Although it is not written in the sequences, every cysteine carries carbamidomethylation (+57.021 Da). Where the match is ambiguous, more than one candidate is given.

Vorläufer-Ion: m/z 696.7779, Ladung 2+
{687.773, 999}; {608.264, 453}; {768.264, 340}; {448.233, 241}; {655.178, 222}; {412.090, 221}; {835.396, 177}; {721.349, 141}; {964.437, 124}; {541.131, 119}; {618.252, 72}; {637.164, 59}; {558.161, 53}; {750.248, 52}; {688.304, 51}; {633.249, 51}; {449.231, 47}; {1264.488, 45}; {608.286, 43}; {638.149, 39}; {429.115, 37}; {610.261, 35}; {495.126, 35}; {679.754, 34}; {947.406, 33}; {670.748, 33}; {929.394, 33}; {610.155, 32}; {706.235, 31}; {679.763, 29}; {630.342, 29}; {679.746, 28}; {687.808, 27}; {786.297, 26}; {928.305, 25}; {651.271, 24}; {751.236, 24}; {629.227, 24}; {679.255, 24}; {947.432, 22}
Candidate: QGY[Phospho]ENLCCLR
Confidence: firm, 99%
Monoisotopic mass: 1391.5363 Da | Backbone bonds with an ion: 6 of 9 | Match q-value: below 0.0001 | Measured neutral mass: 1391.541 Da | Order not fixed by the main ion series: G2-Y3, C8-R10
Assignments:
{687.773, 999} (parent-H2O++); {608.264, 453} (y4); {768.264, 340} (b6-NH3); {448.233, 241} (y3); {655.178, 222} (b5-NH3); {412.090, 221} (b3-NH3); {835.396, 177} (y6); {721.349, 141} (y5); {964.437, 124} (y7); {541.131, 119} (b4-NH3); {618.252, 72} (none); {637.164, 59} (none); {558.161, 53} (b4); {750.248, 52} (none); {688.304, 51} (none); {633.249, 51} (none); {449.231, 47} (none); {1264.488, 45} (y9); {608.286, 43} (none); {638.149, 39} (none); {429.115, 37} (b3); {610.261, 35} (none); {495.126, 35} (none); {679.754, 34} (none); {947.406, 33} (y7-NH3); {670.748, 33} (none); {929.394, 33} (none); {610.155, 32} (none); {706.235, 31} (none); {679.763, 29} (none); {630.342, 29} (none); {679.746, 28} (none); {687.808, 27} (none); {786.297, 26} (none); {928.305, 25} (b7-NH3); {651.271, 24} (none); {751.236, 24} (none); {629.227, 24} (none); {679.255, 24} (none); {947.432, 22} (none)

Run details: The sample material stems from Homo sapiens. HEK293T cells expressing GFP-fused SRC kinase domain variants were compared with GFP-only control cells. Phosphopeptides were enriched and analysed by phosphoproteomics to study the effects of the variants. The sample: strain: HEK293T; material: cell lysate; extract: TiO2 phosphopeptide enrichment. The protease here was trypsin.